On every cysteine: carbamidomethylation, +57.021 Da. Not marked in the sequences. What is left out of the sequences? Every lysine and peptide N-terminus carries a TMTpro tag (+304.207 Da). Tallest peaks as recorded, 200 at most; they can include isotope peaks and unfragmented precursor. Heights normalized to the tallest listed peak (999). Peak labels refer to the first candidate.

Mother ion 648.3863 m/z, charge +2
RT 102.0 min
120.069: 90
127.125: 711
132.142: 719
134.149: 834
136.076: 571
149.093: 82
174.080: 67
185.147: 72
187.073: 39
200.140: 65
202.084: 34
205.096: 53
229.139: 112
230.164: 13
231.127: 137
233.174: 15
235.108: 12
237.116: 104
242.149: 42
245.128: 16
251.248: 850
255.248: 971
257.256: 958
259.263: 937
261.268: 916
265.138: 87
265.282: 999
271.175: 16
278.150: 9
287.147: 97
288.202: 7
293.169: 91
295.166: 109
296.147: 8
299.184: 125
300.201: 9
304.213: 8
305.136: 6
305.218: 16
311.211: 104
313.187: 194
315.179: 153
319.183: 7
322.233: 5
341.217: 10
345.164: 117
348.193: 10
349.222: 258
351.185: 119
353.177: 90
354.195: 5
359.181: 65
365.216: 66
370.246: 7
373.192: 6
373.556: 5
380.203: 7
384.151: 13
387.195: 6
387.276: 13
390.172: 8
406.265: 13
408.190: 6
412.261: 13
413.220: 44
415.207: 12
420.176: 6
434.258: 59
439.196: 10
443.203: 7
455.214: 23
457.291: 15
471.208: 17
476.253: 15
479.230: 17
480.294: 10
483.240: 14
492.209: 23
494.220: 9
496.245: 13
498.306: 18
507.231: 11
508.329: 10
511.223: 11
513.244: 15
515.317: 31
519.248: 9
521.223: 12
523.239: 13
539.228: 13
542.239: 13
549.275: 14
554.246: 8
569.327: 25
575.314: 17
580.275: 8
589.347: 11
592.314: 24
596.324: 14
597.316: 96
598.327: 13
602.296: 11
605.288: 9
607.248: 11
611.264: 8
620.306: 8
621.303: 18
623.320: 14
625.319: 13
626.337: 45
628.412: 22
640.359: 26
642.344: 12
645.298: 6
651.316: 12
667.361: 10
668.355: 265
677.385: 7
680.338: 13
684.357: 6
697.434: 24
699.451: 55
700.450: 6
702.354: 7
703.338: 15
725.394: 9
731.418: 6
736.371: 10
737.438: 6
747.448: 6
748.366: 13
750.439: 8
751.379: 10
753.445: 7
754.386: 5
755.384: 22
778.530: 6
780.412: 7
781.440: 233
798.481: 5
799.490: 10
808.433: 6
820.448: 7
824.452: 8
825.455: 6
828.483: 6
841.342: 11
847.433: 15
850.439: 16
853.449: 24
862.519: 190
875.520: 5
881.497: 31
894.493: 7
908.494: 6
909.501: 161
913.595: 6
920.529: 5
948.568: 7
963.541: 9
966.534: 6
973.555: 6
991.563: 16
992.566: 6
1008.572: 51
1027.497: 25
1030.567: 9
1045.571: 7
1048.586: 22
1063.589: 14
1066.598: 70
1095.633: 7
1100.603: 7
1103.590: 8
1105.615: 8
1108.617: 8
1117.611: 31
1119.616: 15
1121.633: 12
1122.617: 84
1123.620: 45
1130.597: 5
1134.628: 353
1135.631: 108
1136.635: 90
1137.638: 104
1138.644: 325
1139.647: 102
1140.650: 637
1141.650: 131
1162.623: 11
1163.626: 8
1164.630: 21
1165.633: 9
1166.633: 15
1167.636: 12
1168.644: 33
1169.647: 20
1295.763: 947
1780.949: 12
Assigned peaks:
- 1295.763: prec
- 134.149: reporter ion
- 132.142: reporter ion
- 127.125: reporter ion
- 136.076: Y immonium
- 668.355: b3
- 781.440: b4
- 862.519: y7
- 909.501: b5
- 597.316: b2
- 434.258: b1
- 699.451: y6
- 1008.572: b6
- 640.359: a3
- 569.327: a2
- 628.412: y5
- 498.306: y4-NH3
- 271.175: y2-NH3
- 387.276: y3
- 406.265: a1
- 1121.633: b7
- 753.445: a4
- 370.246: y3-NH3
- 288.202: y2
- 700.450: y6 isotope
Match: EYALQVLR
Certainty: highly likely
Formula: C53[13C]7H99N13[15N]2O16
Bond coverage: 7 of 7
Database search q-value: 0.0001
Observed mass: 1294.758 Da
Order taken from the database: none

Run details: Derived from Cricetulus griseus. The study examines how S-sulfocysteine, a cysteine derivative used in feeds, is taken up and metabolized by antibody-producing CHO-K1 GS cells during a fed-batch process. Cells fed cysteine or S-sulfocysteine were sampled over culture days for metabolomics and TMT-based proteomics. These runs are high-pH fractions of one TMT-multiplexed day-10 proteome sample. The sample: run type: fraction series; strain: CHO-K1 GS; material: cells; extract: tryptic peptides, high pH reversed-phase fraction; fraction: fraction 3. Cleaved with trypsin. Mass spectrometer: timsTOF Pro.